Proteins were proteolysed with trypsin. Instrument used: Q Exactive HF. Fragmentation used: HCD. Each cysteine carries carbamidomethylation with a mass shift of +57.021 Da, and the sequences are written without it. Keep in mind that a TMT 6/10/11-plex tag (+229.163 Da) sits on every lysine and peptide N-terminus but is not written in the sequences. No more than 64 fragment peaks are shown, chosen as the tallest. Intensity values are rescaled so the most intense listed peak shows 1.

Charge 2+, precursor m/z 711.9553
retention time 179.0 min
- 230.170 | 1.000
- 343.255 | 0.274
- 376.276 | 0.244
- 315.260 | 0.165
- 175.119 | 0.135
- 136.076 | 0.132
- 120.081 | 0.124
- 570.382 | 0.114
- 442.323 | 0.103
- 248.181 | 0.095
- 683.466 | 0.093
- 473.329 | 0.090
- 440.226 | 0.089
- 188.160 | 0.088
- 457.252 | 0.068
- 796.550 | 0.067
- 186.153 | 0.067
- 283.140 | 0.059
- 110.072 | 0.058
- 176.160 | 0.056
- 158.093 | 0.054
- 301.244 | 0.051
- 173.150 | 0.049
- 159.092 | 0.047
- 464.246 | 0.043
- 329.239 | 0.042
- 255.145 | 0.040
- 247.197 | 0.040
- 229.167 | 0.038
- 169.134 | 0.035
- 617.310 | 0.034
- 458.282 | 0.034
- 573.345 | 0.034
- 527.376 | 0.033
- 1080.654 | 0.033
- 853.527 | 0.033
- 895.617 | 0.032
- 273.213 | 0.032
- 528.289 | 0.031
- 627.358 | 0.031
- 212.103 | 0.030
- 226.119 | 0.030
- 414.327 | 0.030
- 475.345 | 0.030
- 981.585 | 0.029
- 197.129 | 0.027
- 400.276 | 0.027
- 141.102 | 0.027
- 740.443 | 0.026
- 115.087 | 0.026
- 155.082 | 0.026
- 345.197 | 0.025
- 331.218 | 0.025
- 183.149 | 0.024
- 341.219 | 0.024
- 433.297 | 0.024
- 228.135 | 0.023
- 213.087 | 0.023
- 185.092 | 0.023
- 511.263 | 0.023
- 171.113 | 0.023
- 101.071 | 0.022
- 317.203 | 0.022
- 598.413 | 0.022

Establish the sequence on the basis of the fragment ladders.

Taking the precursor at m/z 711.9553 with its charge of 2+, we get a neutral mass of 1421.896 Da.

y ladder, starting at 19.018 for water plus a proton, read from the C-terminus:
y1 175.119: +156.101 = R
y? 457.252: +282.133 = a gap of unknown composition
y? 528.289: +71.037 = A
y? 627.358: +99.069 = V
y? 740.443: +113.085 = L/I
y? 853.527: +113.084 = L/I
y? 981.585: +128.058 = Q
y? 1080.654: +99.069 = V
From the final y ion to the whole peptide (MH+): 342.25 = L/I with the terminal +229.16

Stepping through the b ions from the N-terminus, beginning from a proton (1.007):
b1 343.255: +342.248 = L/I with the terminal +229.16
b2 442.323: +99.068 = V
b3 570.382: +128.059 = Q
b4 683.466: +113.084 = L/I
b5 796.550: +113.084 = L/I
b6 895.617: +99.067 = V

So far the sequence reads LVQLLVA[gap 282.133]R, with masses in place of the unread parts. L is written for L/I.

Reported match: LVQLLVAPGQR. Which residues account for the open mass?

PGQ accounts for the 282.133 gap (calc. 282.133).
Whole peptide: calculated 1421.892 Da, measured 1421.896.

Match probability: 0.99
Peak annotations: 175.119 y1, 457.252 y4, 528.289 y5, 627.358 y6, 740.443 y7, 853.527 y8, 981.585 y9, 1080.654 y10, 343.255 b1, 442.323 b2, 570.382 b3, 683.466 b4, 796.550 b5, 895.617 b6, 158.093 y1-NH3, 440.226 y4-NH3, 511.263 y5-NH3, 315.260 a1, 414.327 a2, 226.119 int APG, 283.140 int PGQ, 341.219 int VQL, 101.071 Q immonium, 230.170 intact tag